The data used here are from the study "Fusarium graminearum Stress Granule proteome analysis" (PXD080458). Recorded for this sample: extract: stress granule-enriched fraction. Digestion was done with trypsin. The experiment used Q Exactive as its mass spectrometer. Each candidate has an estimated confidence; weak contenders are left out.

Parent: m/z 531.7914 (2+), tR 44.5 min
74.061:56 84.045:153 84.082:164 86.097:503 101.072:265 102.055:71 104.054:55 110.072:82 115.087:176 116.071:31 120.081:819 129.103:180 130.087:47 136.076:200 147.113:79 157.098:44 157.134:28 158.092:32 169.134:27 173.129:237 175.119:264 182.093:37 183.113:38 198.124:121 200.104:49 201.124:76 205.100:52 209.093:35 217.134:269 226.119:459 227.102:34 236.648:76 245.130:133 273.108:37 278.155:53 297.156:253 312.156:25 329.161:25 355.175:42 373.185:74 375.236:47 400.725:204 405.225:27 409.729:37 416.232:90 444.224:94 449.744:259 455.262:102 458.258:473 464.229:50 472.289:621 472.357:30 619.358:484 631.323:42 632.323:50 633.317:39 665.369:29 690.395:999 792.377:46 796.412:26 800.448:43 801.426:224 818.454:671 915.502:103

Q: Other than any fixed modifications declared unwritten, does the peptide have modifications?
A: Negative.

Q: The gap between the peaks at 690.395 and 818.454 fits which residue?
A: Observed 128.059, residue mass 128.059, matched to glutamine (Q).

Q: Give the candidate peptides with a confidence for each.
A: FPQAFPSIR - confident

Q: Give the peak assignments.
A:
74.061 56 ?
84.045 153 Imm-Q-NH3
84.082 164 ?
86.097 503 Imm-L/I
101.072 265 Imm-Q
102.055 71 ?
104.054 55 ?
110.072 82 ?
115.087 176 ?
116.071 31 ?
120.081 819 Imm-F
129.103 180 ?
130.087 47 ?
136.076 200 ?
147.113 79 ?
157.098 44 ?
157.134 28 ?
158.092 32 y1-NH3
169.134 27 ?
173.129 237 int. SI-CO
175.119 264 y1
182.093 37 ?
183.113 38 int. SI-H2O
198.124 121 int. PQ-CO
200.104 49 int. QA
201.124 76 int. SI
205.100 52 ?
209.093 35 ?
217.134 269 a2
226.119 459 int. PQ
227.102 34 ?
236.648 76 y4 2+
245.130 133 b2
273.108 37 ?
278.155 53 ?
297.156 253 int. PQA
312.156 25 ?
329.161 25 ?
355.175 42 b3-H2O
373.185 74 b3
375.236 47 y3
400.725 204 y7-H2O 2+
405.225 27 ?
409.729 37 y7 2+
416.232 90 a4
444.224 94 b4
449.744 259 y8-NH3 2+
455.262 102 y4-NH3
458.258 473 y8 2+
464.229 50 ?
472.289 621 y4
472.357 30 ?
619.358 484 y5
631.323 42 ?
632.323 50 ?
633.317 39 ?
665.369 29 ?
690.395 999 y6
792.377 46 ?
796.412 26 ?
800.448 43 y7-H2O
801.426 224 y7-NH3
818.454 671 y7
915.502 103 y8

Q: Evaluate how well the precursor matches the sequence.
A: Theoretical m/z 531.7902; mass error +2.3 ppm.